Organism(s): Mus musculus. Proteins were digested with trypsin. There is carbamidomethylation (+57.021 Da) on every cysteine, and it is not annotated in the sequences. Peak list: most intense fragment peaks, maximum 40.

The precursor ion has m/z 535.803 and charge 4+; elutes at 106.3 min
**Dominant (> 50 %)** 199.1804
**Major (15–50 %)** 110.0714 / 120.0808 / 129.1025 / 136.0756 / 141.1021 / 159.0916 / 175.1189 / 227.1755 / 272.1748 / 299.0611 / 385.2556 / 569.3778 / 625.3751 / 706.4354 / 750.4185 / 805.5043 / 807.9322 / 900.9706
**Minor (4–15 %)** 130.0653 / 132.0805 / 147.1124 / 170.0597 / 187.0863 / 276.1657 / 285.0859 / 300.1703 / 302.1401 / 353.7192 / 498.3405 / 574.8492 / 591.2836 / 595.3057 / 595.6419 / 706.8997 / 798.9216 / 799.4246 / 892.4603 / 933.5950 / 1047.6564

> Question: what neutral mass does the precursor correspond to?
It comes to 2139.183 Da, via (m/z − 1.00728) × 4.

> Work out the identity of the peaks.
175.12 y1 +R, 385.26 y3 +PL, 498.34 y4 +I, 569.38 y5 +A, 706.44 y6 +H, 353.72 y6++, 805.50 y7 +V, 933.60 y8 +K, 574.85 y10++ +TN, 625.38 y11++ +T, 706.90 y12++ +Y, 750.42 y13++ +S, 807.93 y14++ +D, 900.97 y15++ +W, 227.18 b2 +LI, 798.92 y14-H2O++, 799.42 y14-NH3++, 892.46 y15-NH3++, 199.18 a2, 272.17 int IW-CO, 300.17 int IW, 110.07 imm H, 136.08 imm Y, 159.09 imm W

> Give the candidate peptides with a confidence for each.
LIIWDSYTTNKVHAIPLR
Confidence: 99%
Also possible: none in contention